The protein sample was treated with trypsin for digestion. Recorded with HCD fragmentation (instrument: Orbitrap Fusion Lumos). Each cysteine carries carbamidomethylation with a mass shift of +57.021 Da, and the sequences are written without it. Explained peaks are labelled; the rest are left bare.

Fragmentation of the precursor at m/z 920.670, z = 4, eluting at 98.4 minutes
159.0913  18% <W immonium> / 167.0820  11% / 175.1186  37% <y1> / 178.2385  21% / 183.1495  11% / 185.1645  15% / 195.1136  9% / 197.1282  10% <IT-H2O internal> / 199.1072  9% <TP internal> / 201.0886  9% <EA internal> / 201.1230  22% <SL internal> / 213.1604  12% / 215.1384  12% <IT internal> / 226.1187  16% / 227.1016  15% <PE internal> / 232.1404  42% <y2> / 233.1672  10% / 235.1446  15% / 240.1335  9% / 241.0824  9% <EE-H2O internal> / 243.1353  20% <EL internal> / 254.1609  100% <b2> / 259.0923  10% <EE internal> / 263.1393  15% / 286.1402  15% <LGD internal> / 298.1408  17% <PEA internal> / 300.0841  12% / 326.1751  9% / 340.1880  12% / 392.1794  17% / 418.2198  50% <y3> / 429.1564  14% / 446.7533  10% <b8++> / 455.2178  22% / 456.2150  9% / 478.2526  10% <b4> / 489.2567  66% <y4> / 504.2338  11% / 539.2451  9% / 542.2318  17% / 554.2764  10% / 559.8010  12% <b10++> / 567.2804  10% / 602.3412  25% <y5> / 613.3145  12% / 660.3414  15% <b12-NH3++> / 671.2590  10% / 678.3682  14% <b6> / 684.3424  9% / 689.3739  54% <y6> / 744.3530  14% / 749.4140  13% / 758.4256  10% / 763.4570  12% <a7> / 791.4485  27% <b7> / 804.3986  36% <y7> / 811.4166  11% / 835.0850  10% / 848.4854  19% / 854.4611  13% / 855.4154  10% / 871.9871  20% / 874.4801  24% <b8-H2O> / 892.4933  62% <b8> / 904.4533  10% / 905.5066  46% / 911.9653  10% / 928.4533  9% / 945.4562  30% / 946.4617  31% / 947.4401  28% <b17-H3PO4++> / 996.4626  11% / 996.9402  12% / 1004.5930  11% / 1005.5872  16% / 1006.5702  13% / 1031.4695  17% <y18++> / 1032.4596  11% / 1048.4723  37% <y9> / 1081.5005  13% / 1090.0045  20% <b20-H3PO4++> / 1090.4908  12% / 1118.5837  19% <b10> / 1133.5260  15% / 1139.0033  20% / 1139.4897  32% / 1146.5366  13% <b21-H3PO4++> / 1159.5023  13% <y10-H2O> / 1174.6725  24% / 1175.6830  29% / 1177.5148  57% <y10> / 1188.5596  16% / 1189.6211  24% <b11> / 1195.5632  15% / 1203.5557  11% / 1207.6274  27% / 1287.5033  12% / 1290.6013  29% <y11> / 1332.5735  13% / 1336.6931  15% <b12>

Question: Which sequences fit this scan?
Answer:
1. RPHSLSITPEAFDS(ph)DEELGDILEEDDSLAWGR (0.99)